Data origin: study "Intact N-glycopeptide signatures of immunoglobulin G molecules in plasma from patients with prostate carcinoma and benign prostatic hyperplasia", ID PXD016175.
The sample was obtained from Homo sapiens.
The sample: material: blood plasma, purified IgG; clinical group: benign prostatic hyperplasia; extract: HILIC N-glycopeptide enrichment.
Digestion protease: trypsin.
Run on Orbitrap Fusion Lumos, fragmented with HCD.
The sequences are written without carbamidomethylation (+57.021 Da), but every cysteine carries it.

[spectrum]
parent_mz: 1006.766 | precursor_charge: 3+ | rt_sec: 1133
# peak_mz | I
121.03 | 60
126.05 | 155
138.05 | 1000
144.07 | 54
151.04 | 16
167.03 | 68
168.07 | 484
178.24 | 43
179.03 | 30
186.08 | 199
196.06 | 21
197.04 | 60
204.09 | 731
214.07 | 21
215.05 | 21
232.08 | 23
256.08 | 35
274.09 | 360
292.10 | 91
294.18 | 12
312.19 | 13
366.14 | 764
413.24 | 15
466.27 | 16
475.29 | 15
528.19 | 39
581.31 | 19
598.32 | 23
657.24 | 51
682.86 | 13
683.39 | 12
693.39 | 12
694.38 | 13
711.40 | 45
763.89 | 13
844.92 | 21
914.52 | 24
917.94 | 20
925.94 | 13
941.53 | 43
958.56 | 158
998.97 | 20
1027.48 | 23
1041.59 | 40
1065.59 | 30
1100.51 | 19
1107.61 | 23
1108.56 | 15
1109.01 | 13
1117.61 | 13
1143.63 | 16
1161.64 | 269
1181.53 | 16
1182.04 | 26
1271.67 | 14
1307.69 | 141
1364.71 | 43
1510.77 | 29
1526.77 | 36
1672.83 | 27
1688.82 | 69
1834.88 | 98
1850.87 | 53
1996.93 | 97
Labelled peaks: 475.29 (y4), 312.19 (b3 +TPL), 413.24 (b4 +T), 598.32 (b6 +AN), 711.40 (b7 +I), 294.18 (b3-H2O), 466.27 (b5-H2O), 693.39 (b7-H2O), 694.38 (b7-NH3), 138.05 (oxonium HexNAc fragment), 144.07 (oxonium HexNAc fragment), 168.07 (oxonium HexNAc-2H2O), 186.08 (oxonium HexNAc-H2O), 204.09 (oxonium HexNAc), 274.09 (oxonium NeuAc-H2O), 292.10 (oxonium NeuAc), 366.14 (oxonium HexHexNAc), 528.19 (oxonium Hex2HexNAc), 657.24 (oxonium HexHexNAcNeuAc), 682.86 (Y2²⁺), 763.89 (Y3²⁺), 844.92 (Y4²⁺), 925.94 (Y5²⁺), 958.56 (Y0), 1161.64 (Y1), 1307.69 (Y1+Fuc), 1364.71 (Y2), 1510.77 (Y2+Fuc), 1526.77 (Y3), 1688.82 (Y4), 1850.87 (Y5)
Call: TPLTAN(HexNAc4Hex5Fuc1NeuAc1)ITK (90%)
Modified residues: an N-glycan of composition HexNAc4Hex5Fuc1NeuAc1 on N6
Intensity explained: 81%
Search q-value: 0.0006
Observed mass: 3017.276 Da
Residues whose order the peaks leave open: T1-L3, T8-K9